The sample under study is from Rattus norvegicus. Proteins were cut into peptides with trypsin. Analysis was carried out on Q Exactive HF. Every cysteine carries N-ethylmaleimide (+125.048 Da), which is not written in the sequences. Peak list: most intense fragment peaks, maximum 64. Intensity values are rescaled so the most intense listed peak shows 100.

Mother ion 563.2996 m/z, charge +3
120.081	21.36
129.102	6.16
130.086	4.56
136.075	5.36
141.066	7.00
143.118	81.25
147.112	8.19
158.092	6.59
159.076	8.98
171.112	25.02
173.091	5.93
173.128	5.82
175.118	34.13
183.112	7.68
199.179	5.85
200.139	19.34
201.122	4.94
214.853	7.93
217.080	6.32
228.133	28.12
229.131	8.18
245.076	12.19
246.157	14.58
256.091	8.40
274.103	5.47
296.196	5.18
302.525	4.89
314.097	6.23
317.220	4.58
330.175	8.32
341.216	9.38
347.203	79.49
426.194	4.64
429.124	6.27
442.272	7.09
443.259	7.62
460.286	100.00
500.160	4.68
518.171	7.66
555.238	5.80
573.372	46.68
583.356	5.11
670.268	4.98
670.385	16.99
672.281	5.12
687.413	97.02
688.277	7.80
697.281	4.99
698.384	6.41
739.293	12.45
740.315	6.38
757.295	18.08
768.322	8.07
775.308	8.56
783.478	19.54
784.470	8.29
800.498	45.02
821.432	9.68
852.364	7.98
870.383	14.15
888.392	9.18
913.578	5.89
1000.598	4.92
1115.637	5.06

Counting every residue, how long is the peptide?
A total of 16 residues.

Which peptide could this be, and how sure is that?
1) GLGTDEDSILNLLTAR, 0.99

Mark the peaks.
internal GT-H2O 141.066
a2+ 143.118
y1-NH3+ 158.092
internal GT 159.076
b2+ 171.112
internal TA 173.091
internal SI-CO 173.128
y1+ 175.118
internal SI-H2O 183.112
a3+ 200.139
internal SI 201.122
internal TD 217.080
b3+ 228.133
y2-NH3+ 229.131
internal DE 245.076
y2+ 246.157
internal GTD-H2O 256.091
internal GTD 274.103
y3-NH3+ 330.175
internal ILN 341.216
y3+ 347.203
b5-H2O+ 426.194
y4-H2O+ 442.272
y4-NH3+ 443.259
y4+ 460.286
b6-H2O+ 555.238
y5+ 573.372
b7-H2O+ 670.268
y6-NH3+ 670.385
y6+ 687.413
b7+ 688.277
b8-H2O+ 757.295
b8+ 775.308
y7+ 800.498
b9-H2O+ 870.383
b9+ 888.392
y8+ 913.578
y10+ 1115.637

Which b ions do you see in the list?
b2, b3, b7, b8 and b9.

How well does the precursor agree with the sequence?
The mass error is -1.1 ppm, as the calculated m/z is 563.3002.

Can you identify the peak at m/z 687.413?
The signal at m/z 687.413 is annotated y6+: the last 6 residues (NLLTAR), charge 1+.